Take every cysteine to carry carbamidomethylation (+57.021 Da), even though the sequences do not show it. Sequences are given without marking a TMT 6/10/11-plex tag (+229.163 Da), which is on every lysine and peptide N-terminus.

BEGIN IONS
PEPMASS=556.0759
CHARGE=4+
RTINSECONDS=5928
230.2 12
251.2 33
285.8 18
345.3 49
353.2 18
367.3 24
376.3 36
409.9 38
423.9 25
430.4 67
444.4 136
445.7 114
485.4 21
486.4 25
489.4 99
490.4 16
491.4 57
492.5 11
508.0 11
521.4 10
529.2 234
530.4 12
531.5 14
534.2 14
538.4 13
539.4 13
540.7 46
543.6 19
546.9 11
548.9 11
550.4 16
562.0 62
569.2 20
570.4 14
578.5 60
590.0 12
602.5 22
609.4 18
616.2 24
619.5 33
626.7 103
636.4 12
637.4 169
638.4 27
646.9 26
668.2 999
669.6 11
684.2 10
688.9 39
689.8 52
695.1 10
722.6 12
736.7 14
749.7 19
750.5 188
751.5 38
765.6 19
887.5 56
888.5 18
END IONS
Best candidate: N(+0.98)YELHPDKYILK
Posterior probability: 98%
Mods: deamidation on N1 | Cleavages seen: 9 of 11
Interpreted peaks: 345.3 b1, 376.3 y1, 444.4 b5++, 445.7 y7+++, 489.4 y2, 490.4 y2 M+1, 529.2 y9+++, 562.0 y5++, 602.5 y3, 619.5 y6++, 626.7 y11+++, 637.4 b3, 638.4 b3 M+1, 668.2 y7++, 750.5 b4, 751.5 b4 M+1, 887.5 b5, 888.5 b5 M+1

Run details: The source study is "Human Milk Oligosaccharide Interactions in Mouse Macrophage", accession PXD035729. Material from Mus musculus was analysed. The protease used was trypsin. The spectra were recorded with CID fragmentation. Low-resolution MS/MS; allow 0.5 m/z on fragment masses.